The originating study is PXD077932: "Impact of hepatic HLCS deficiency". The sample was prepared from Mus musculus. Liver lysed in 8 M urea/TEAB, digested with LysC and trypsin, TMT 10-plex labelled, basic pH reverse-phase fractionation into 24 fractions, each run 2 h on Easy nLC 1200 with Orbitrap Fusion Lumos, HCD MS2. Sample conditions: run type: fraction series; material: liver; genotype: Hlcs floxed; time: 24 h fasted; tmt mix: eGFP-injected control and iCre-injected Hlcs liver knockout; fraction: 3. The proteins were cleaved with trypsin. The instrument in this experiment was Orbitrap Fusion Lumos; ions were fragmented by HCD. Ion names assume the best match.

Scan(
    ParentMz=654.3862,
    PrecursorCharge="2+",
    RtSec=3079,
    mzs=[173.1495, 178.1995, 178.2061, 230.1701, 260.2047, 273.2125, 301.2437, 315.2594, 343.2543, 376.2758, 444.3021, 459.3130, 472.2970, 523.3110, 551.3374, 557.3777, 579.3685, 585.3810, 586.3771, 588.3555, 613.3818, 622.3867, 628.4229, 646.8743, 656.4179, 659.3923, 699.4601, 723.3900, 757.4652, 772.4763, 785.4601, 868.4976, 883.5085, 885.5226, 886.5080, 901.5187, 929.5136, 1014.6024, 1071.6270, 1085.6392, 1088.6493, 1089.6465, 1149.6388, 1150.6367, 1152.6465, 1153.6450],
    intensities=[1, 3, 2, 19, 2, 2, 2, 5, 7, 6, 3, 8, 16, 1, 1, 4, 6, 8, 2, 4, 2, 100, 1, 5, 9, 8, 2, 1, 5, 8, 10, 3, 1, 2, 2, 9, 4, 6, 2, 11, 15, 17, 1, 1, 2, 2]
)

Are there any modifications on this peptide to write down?
Yes. On the peptide: a TMT 6/10/11-plex tag on the N-terminus, oxidation on M6 and a TMT 6/10/11-plex tag on K7.

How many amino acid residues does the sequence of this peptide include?
Peptide length = 7 residues.

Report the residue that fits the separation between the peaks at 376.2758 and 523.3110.
Gap: 147.0352 | Match: methionine (M) with oxidation | Residue mass: 147.0354

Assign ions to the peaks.
mz,ion
376.2758,y1
523.3110,y2
723.3900,y4
343.2543,b1
472.2970,b2
585.3810,b3
656.4179,b4
785.4601,b5
459.3130,y2-CH4SO
588.3555,y3-CH4SO
659.3923,y4-CH4SO
772.4763,y5-CH4SO
901.5187,y6-CH4SO
868.4976,b6-CH4SO
315.2594,a1
444.3021,a2
628.4229,a4
757.4652,a5
622.3867,prec-CH4SO(2+)
230.1701,intact tag

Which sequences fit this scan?
(+229.16)-LELAEM(+15.99)K(+229.16)
Estimated probability: 0.99

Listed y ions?
y1, y2 and y4.

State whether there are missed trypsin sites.
Zero missed sites.